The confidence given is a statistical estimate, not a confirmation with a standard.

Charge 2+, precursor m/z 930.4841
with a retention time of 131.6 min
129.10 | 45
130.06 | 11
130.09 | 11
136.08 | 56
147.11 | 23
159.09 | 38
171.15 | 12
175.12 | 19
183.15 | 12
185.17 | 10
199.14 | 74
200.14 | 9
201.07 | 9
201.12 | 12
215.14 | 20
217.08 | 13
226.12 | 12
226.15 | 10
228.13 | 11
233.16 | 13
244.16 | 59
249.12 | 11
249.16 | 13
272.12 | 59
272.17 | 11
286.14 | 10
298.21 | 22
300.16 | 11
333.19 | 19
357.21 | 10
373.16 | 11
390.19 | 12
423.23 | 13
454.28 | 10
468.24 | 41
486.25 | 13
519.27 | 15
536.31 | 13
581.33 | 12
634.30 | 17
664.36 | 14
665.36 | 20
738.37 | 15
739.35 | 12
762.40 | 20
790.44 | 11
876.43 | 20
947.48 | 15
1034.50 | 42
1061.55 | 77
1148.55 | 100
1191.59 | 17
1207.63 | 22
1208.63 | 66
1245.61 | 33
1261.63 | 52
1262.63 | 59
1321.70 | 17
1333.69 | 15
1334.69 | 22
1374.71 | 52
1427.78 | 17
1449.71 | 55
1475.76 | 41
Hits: {"GDVLTLLNSANKDWWK": "99%"}
Molecular formula: C85H130N22O25
Precursor error: -2.2 ppm
Intensity explained: 44%
Backbone bonds with an ion: 13 of 15
Observed mass: 1858.954 Da
Order taken from the database: G1-V3
Matched peaks: 129.10 y1-H2O, 130.09 y1-NH3, 147.11 y1, 159.09 imm. W, 272.12 b3, 333.19 y2, 468.24 b5-H2O, 486.25 b5, 519.27 y3, 581.33 b6-H2O, 634.30 y4, 738.37 y12^2+, 762.40 y5, 876.43 y6, 947.48 y7, 1034.50 y8, 1148.55 y9, 1261.63 y10, 1262.63 y10 iso1, 1374.71 y11, 1475.76 y12

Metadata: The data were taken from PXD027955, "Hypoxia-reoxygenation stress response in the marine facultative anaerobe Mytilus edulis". Sample source (organism): Mytilus edulis. Experimental condition: material: digestive gland mitochondria; extract: phosphoprotein enrichment; treatment: hypoxia-reoxygenation (10 min anoxia, 15 min reoxygenation). The protease here was trypsin. The spectra were recorded on Q Exactive.